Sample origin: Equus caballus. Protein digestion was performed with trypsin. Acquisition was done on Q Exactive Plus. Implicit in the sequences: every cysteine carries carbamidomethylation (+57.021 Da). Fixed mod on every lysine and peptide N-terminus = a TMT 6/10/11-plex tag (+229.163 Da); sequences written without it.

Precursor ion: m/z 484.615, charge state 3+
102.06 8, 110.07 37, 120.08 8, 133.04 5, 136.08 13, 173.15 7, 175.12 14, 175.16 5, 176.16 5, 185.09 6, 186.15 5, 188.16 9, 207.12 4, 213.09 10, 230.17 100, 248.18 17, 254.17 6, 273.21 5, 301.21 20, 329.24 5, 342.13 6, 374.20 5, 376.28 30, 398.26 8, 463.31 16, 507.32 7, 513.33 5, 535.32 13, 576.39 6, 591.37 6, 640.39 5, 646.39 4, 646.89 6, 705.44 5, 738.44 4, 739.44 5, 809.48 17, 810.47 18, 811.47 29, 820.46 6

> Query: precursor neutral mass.
1450.823 Da, obtained as 3 × (m/z − 1.00728).

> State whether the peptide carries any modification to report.
No, none.

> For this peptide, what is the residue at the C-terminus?
That is lysine (K).

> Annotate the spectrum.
{"y1+": 376.28, "y2+": 463.31, "y3+": 576.39, "y4+": 705.44, "y5+": 820.46, "b1+": 301.21, "b2+": 398.26, "b3+": 535.32, "b5++": 374.20, "a1+": 273.21, "a3+": 507.32, "internal PDE": 342.13, "immonium E": 102.06, "immonium H": 110.07, "tag ion": 230.17}

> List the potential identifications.
1. APHPDELSK: 99%

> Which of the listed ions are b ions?
b1, b2, b3 and b5.

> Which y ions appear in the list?
y1, y2, y3, y4 and y5.

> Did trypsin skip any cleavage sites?
Zero.